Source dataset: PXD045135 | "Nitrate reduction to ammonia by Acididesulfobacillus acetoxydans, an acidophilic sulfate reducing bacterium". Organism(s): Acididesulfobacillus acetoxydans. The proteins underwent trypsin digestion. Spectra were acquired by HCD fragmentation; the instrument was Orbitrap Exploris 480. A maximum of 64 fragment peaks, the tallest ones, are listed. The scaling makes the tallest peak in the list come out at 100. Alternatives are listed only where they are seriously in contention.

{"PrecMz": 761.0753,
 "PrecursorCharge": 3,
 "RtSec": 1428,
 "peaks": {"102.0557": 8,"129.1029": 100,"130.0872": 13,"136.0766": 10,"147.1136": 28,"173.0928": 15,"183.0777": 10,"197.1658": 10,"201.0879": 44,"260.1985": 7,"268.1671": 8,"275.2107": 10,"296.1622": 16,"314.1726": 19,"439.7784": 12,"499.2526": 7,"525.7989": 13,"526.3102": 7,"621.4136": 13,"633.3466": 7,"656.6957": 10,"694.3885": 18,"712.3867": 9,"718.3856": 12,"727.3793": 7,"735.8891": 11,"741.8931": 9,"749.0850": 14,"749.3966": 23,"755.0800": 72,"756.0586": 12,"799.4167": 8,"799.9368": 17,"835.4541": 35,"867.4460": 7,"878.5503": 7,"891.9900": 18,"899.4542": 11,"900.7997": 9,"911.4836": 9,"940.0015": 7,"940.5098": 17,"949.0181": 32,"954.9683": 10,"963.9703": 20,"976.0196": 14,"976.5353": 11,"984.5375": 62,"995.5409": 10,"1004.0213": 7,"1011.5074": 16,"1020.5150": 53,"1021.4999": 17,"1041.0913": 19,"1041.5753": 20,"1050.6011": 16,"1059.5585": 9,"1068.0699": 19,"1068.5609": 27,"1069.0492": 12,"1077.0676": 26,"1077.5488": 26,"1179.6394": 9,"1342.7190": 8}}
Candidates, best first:
#1 KILEEADEETKKEYSDILK, 90%
Modified residues: none | Formula: C100H165N23O37 | Calculated monoisotopic mass: 2280.1737 Da | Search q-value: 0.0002 | Protein: Universal stress protein (DEACI_1018, A0A8S0Y263) | Protein positions: 68-86 | Taxon: Acididesulfobacillus acetoxydans | Measured neutral mass: 2280.204 Da
Fragment annotation:
imm(E)	102.0557
y1-H2O+	129.1029
y1-NH3+	130.0872
imm(Y)	136.0766
y1+	147.1136
y2+	260.1985
y12++	741.8931
p-H2O+++	755.0800
b7+	799.4167
y7+	867.4460
y15++	899.4542
b16++	954.9683
y16++	963.9703
y8+	995.5409
b17++	1011.5074
y17++	1020.5150
b18++	1068.0699
y18-NH3++	1068.5609
y18++	1077.0676